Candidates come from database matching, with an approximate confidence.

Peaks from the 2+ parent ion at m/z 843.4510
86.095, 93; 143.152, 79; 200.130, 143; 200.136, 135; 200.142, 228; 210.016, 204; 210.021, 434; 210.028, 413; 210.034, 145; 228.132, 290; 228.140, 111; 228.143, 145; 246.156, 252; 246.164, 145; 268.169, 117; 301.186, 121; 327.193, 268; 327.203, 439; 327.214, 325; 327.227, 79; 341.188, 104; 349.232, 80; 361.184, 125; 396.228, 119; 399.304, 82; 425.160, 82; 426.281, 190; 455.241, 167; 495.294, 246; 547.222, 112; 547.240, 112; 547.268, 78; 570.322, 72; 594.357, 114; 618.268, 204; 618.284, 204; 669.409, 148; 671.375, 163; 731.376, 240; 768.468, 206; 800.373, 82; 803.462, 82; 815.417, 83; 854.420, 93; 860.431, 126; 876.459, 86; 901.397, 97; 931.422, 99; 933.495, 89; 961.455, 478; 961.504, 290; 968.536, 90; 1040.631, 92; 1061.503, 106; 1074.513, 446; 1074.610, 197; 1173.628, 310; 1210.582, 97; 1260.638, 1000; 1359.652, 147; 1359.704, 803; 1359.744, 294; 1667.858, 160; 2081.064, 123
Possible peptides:
1. NLVVSVLTELAGEDAR [0.90]
PTMs: none
Elemental formula: C72H124N20O26
Calculated monoisotopic mass: 1684.8996 Da
Mass error: -7.2 ppm
Intensity explained: 40%
Backbone bonds with an ion: 10 of 15
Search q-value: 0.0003
Observed mass: 1684.887 Da
Fragment assignments:
* 1260.64 = y12
* 1359.70 = y13
* 961.46 = y9
* 327.20 = b3
* 1173.63 = y11
* 228.13 = b2
* 246.16 = y2
* 495.29 = b5-H2O
* 731.38 = y7
* 200.14 = a2
* 618.28 = y6
* 361.18 = y3
* 594.36 = b6-H2O
* 547.24 = y5
* 86.10 = L/I immonium

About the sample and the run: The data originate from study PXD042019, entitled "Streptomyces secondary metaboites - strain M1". Species: Streptomyces globisporus. Recorded for this sample: strain: M1 (rhizosphere isolate); material: mycelium (intracellular proteins); time: 3 days; extract: tryptic/Lys-C peptides of TCA-precipitated protein. Proteolysis: trypsin. For these measurements the instrument was TripleTOF 5600.